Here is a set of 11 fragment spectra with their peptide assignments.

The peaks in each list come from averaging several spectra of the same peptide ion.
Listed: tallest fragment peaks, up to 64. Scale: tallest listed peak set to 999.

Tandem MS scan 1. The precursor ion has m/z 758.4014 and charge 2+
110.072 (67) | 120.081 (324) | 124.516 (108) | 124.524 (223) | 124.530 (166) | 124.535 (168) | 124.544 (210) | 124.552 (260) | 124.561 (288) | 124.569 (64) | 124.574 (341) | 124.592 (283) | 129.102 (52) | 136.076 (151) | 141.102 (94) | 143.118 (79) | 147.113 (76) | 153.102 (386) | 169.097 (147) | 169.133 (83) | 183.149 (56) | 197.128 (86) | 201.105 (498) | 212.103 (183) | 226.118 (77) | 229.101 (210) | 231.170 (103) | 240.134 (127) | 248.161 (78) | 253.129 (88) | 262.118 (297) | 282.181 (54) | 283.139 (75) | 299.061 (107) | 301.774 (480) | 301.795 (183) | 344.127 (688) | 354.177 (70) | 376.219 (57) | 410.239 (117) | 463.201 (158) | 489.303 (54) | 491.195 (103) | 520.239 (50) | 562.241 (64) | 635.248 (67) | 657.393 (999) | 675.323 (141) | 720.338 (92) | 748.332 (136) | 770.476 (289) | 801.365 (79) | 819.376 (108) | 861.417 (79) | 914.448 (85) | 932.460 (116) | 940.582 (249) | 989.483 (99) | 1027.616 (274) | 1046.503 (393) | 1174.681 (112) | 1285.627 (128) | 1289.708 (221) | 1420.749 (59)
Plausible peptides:
  HGGFYLGSIGGPAAVL, probability 0.90
PTMs: none
Theoretical neutral mass: 1514.7882 Da
Labelled peaks: Imm-H 110.072; Imm-F 120.081; Imm-Y 136.076; y2 231.170; b5 562.241; b6 675.323; b8-H2O 801.365; b8 819.376; b9-H2O 914.448; b9 932.460; b10 989.483; b11 1046.503; b14 1285.627

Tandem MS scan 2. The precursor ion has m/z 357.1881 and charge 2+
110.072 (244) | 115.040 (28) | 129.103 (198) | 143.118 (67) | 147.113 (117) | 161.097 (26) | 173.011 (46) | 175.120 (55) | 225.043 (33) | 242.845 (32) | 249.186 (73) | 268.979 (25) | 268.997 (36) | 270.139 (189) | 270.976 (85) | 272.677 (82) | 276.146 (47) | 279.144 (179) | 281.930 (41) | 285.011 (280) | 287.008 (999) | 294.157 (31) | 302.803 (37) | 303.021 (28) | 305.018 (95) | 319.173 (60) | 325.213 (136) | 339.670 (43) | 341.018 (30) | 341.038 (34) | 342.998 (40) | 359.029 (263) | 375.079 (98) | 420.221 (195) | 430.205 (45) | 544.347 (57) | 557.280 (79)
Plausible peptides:
  GVHTGSR, probability 0.99
PTMs: none
Theoretical neutral mass: 712.3616 Da
Protein: Small ribosomal subunit protein uS5 (rpsE, P0A7W1)
Labelled peaks: Imm-H 110.072; a2 129.103; y1 175.120; b3-H2O 276.146; y5++ 279.144; b3 294.157; y3 319.173; y4 420.221; y5 557.280

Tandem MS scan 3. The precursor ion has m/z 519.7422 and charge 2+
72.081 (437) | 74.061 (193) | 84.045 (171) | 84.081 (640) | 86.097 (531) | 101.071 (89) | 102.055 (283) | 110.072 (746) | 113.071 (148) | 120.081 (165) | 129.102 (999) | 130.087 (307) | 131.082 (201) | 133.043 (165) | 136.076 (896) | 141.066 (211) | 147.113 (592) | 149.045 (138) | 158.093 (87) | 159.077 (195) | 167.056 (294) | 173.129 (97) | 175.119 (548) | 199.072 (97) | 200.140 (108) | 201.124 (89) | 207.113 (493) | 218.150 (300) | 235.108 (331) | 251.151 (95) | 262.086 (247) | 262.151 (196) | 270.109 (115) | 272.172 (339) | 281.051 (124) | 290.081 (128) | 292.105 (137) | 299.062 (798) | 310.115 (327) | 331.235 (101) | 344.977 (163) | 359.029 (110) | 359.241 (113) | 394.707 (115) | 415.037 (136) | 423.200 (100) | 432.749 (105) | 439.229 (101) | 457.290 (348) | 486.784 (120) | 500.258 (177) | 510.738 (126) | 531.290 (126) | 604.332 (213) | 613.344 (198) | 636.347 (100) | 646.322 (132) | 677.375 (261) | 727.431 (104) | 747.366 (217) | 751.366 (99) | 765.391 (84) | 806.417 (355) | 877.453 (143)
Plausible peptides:
  GTEM[+15.9949]SADIAK, probability 0.99
PTMs: oxidation on M4
Theoretical neutral mass: 1037.4699 Da
Protein: Periplasmic pH-dependent serine endoprotease DegQ (degQ, P39099)
Labelled peaks: Imm-T 74.061; Imm-E-H2O 84.045; Imm-K-NH3 84.081; Imm-L/I 86.097; Imm-E 102.055; y1-H2O 129.102; y1-NH3 130.087; a2 131.082; b2-H2O 141.066; y1 147.113; b2 159.077; y2-H2O 200.140; y2-NH3 201.124; y2 218.150; b3-H2O 270.109; y3 331.235; precursor-H2O++ 510.738; y6 604.332; y7 751.366

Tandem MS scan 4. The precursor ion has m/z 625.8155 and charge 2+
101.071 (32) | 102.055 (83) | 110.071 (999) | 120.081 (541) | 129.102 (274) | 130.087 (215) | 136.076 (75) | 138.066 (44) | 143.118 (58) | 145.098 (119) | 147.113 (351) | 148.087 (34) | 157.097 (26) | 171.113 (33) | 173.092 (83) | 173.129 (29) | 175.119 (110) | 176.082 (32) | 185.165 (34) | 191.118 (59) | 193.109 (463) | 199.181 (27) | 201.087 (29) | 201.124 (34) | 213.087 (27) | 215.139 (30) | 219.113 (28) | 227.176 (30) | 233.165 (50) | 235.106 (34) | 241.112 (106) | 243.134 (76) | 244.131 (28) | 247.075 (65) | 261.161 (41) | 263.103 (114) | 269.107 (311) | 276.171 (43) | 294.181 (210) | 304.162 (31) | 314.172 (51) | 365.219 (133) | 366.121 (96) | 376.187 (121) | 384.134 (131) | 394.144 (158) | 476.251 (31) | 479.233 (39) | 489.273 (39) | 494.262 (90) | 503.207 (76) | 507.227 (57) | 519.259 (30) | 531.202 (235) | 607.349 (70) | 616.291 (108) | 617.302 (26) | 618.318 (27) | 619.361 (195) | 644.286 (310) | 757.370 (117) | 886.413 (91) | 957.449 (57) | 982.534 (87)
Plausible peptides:
  HMDFIIEAFK, probability 0.99
PTMs: none
Theoretical neutral mass: 1249.6165 Da
Protein: Tryptophanase (tnaA, P0A853)
Labelled peaks: Imm-E 102.055; Imm-H 110.071; Imm-F 120.081; y1-H2O 129.102; y1-NH3 130.087; y1 147.113; internal EA-CO 173.092; internal AF-CO 191.118; internal II-CO 199.181; internal EA 201.087; internal IE-CO 215.139; internal AF 219.113; internal II 227.176; internal FI-CO 233.165; internal DF-CO 235.106; a2 241.112; internal IE 243.134; internal MD 247.075; internal FI 261.161; internal DF 263.103; b2 269.107; y2-H2O 276.171; y2 294.181; internal IEA 314.172; y3 365.219; b3-H2O 366.121; internal DFI 376.187; b3 384.134; internal MDF 394.144; y4-H2O 476.251; b8++ 479.233; internal DFII 489.273; y4 494.262; a4 503.207; internal MDFI 507.227; b4 531.202; y5 607.349; a5 616.291; precursor-NH3++ 617.302; b5 644.286; b6 757.370; b7 886.413; b8 957.449; y8 982.534

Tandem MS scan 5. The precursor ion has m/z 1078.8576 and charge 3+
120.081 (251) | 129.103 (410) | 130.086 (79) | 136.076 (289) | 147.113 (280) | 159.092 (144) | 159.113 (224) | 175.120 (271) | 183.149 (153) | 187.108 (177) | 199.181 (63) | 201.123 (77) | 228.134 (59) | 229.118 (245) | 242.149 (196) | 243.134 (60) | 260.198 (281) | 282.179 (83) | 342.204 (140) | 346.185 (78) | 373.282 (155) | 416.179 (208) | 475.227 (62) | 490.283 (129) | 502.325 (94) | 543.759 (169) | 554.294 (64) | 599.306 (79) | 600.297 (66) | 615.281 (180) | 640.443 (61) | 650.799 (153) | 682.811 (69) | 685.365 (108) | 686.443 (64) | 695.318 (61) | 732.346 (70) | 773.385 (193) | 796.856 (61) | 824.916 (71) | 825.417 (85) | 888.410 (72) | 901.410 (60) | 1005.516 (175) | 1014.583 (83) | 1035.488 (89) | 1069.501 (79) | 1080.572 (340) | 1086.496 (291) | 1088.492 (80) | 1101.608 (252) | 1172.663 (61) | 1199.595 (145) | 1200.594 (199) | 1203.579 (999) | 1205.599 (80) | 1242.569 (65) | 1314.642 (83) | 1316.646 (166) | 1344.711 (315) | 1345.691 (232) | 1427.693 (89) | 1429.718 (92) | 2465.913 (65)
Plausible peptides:
  GTLQTASTDC[+57.0215]DTIVEAAALLPAFDQAVEGNR, probability 0.90
PTMs: carbamidomethylation on C10
Theoretical neutral mass: 3233.5510 Da
Protein: Probable diguanylate cyclase DgcJ (dgcJ, P76237)
Labelled peaks: Imm-F 120.081; y1 175.120; y4-H2O++ 229.118; internal LPA 282.179; internal IVE 342.204; y3 346.185; y4 475.227; b6-H2O 554.294; y7 773.385; y8 888.410; y9 1035.488; y10-H2O 1088.492; y11 1203.579; y12 1316.646; y13 1429.718

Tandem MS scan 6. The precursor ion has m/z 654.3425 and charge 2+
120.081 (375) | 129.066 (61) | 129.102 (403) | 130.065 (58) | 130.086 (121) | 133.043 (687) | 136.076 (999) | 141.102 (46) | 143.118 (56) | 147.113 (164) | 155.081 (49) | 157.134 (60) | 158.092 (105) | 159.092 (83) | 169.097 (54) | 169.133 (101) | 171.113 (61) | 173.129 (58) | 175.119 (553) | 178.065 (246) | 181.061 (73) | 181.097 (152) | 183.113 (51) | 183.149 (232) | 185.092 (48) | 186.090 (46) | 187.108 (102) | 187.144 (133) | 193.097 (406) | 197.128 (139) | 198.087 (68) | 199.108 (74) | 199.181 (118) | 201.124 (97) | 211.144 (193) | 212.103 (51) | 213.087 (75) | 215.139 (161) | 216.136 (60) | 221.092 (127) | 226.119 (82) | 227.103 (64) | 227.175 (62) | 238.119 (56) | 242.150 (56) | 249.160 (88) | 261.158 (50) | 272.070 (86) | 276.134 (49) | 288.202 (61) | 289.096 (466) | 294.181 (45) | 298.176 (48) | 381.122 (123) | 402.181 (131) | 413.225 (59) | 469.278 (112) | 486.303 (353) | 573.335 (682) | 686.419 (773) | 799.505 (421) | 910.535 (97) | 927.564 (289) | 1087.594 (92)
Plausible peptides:
  GYC[+57.0215]QLLSPTLR, probability 0.99
PTMs: carbamidomethylation on C3
Theoretical neutral mass: 1306.6704 Da
Protein: Flap endonuclease Xni (ygdG, P38506)
Labelled peaks: Imm-C(cam) 133.043; Imm-Y 136.076; y1-NH3 158.092; internal PT-CO 171.113; internal LS-CO 173.129; y1 175.119; internal PT-H2O 181.097; internal LS-H2O 183.113; internal SP 185.092; internal TL-CO 187.144; a2 193.097; internal TL-H2O 197.128; internal PT 199.108; internal LL-CO 199.181; internal LS 201.124; internal TL 215.139; b2 221.092; internal LL 227.175; internal QL 242.150; y2 288.202; internal C[+57.0215]Q 289.096; internal LSP 298.176; b3 381.122; internal C[+57.0215]QL 402.181; y4-NH3 469.278; y4 486.303; y5 573.335; y6 686.419; y7 799.505; y8-NH3 910.535; y8 927.564; y9 1087.594

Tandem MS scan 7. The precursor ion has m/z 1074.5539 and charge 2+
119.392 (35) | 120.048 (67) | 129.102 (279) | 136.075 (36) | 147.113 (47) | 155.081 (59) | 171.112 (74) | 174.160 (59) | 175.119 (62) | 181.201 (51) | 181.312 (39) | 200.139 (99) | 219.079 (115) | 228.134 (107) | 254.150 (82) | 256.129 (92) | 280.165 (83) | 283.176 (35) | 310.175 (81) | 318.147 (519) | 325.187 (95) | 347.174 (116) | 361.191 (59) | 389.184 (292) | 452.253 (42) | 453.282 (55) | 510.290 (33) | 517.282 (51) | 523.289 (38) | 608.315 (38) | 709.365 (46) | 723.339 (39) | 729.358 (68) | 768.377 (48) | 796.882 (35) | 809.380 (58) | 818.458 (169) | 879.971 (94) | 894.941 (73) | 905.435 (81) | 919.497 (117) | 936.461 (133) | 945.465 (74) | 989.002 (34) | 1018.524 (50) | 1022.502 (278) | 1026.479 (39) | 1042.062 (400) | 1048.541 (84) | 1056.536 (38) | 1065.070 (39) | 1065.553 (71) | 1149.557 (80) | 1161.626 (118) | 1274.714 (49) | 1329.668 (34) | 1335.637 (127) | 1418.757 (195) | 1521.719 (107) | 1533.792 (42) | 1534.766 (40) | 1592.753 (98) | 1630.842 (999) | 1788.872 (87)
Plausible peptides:
  GLM[+15.9949]AKPDGSIIETPITAN[+0.9840]FR, probability 0.90
PTMs: oxidation on M3 and deamidation on N18
Theoretical neutral mass: 2147.0933 Da
Protein: DNA-directed RNA polymerase subunit beta' (rpoC, P0A8T7)
Labelled peaks: b2 171.112; y1 175.119; b3-CH4SO 254.150; b3 318.147; b4-CH4SO 325.187; a4 361.191; b4 389.184; b5-CH4SO 453.282; b5 517.282; b7 729.358; precursor-H2O++ 1065.553; b13 1329.668; y14 1534.766

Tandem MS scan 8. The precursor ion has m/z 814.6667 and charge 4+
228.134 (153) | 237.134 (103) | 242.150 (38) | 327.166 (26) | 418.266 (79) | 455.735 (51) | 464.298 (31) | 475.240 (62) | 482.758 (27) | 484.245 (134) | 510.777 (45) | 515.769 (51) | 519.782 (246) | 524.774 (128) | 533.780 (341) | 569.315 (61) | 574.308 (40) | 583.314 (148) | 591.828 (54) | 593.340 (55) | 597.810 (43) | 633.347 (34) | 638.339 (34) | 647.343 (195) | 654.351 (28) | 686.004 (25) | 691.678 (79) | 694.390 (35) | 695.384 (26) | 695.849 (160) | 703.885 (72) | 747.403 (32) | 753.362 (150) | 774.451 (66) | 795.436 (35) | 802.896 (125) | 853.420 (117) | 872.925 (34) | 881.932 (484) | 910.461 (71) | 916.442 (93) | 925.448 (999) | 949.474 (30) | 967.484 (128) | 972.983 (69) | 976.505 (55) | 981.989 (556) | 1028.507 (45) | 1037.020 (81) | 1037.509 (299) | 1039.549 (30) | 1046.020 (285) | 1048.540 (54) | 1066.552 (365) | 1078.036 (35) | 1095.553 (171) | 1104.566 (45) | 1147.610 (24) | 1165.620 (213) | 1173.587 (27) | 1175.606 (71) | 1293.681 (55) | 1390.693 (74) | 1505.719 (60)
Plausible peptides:
  HVKVETTDGVVQLSGTVDSQAQSDRAESIAK, probability 0.99
PTMs: none
Theoretical neutral mass: 3254.6379 Da
Protein: Osmotically-inducible protein Y (osmY, P0AFH8)
Labelled peaks: internal VQ 228.134; b2 237.134; internal QL 242.150; y4 418.266; b8++ 455.735; b4 464.298; b9-H2O++ 475.240; b9++ 484.245; b10-H2O++ 524.774; b10++ 533.780; b11-H2O++ 574.308; b11++ 583.314; b5 593.340; b12-H2O++ 638.339; b12++ 647.343; b6 694.390; b6 13C 695.384; y13++ 695.849; b13++ 703.885; b14++ 747.403; y14++ 753.362; y7 774.451; b7 795.436; y15++ 802.896; y16++ 853.420; y17-H2O++ 872.925; y17++ 881.932; b8 910.461; y18-H2O++ 916.442; y18++ 925.448; b9-H2O 949.474; b9 967.484; y19-H2O++ 972.983; y9 976.505; y19++ 981.989; y20-H2O++ 1037.020; y20-NH3++ 1037.509; y20++ 1046.020; b10-H2O 1048.540; b10 1066.552; y21++ 1095.553; y10 1104.566; b11-H2O 1147.610; b11 1165.620; y11 1175.606; b12 1293.681; y13 1390.693; y14 1505.719

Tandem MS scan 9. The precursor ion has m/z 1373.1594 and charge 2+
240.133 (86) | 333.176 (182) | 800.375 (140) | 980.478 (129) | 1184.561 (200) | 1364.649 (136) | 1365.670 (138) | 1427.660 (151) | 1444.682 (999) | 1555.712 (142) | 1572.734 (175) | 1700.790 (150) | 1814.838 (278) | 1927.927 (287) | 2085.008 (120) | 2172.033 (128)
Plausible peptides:
  GTVSTESGVLNQQPYGFNTRFEGEK, probability 0.90
PTMs: none
Theoretical neutral mass: 2744.3042 Da
Protein: Peroxiredoxin OsmC (osmC, P0C0L2)
Labelled peaks: b3-H2O 240.133; y3 333.176; b9-H2O 800.375; y8 980.478; y10 1184.561; precursor-NH3++ 1364.649; y12-NH3 1427.660; y12 1444.682; y13-NH3 1555.712; y13 1572.734; y14 1700.790; y15 1814.838; y16 1927.927

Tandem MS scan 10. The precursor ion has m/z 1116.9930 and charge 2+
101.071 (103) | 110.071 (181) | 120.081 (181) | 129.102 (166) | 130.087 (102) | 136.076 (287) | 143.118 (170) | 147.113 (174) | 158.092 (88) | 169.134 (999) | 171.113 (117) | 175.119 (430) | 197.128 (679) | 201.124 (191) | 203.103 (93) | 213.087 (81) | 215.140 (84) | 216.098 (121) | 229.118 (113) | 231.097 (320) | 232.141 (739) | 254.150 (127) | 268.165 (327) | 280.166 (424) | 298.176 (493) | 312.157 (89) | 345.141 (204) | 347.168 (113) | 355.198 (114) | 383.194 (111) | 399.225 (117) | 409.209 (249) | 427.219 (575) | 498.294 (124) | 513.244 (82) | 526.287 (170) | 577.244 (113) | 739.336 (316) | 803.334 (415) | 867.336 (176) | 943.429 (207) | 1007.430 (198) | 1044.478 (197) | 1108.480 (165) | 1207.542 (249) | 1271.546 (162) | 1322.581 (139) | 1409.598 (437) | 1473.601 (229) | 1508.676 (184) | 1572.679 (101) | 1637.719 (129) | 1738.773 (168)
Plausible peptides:
  GLPVTEVSDYTGFPEM[+15.9949]M[+15.9949]DGR, probability 0.90
PTMs: oxidation on M16 and oxidation on M17
Theoretical neutral mass: 2231.9715 Da
Protein: Bifunctional purine biosynthesis protein PurH (purH, P15639)
Labelled peaks: Imm-F 120.081; Imm-Y 136.076; a2 143.118; y1-NH3 158.092; b2 171.113; y1 175.119; y2 232.141; b3 268.165; internal PVT-H2O 280.166; internal PVT 298.176; y3 347.168; internal PVTE 427.219; internal PVTEV 526.287; y5-CH4SO 577.244; y7-CH4SO 803.334; y7 867.336; y9-CH4SO 1007.430; precursor-NH3++ 1108.480; y11-CH4SO 1271.546; y13-CH4SO 1473.601; y14-CH4SO 1572.679

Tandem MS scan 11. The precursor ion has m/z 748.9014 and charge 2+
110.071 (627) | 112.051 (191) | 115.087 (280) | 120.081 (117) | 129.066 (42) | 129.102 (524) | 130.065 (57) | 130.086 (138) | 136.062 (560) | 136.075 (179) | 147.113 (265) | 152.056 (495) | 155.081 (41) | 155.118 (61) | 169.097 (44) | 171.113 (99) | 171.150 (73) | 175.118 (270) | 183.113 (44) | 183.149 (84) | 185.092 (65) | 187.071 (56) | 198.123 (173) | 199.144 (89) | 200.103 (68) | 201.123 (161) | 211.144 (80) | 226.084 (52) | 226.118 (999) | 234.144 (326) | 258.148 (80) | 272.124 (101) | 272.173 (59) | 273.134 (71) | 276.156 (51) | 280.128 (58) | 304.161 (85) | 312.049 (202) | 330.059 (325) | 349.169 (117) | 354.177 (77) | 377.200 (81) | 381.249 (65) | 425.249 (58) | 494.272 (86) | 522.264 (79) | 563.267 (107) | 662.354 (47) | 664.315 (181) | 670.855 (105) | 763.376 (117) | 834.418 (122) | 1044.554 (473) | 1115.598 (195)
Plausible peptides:
  GVPQAPLAVTGETEK, probability 0.99
PTMs: none
Theoretical neutral mass: 1495.7882 Da
Protein: DNA gyrase subunit B (gyrB, P0AES6)
Labelled peaks: a2 129.102; y1-NH3 130.086; y1 147.113; y2-H2O 258.148; y2 276.156; y3 377.200; internal PLAV 381.249; y5 563.267; y6 664.315; y13++ 670.855; y7 763.376; y8 834.418; y10 1044.554; y11 1115.598

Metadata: Sample: Escherichia coli. Fragmented by HCD.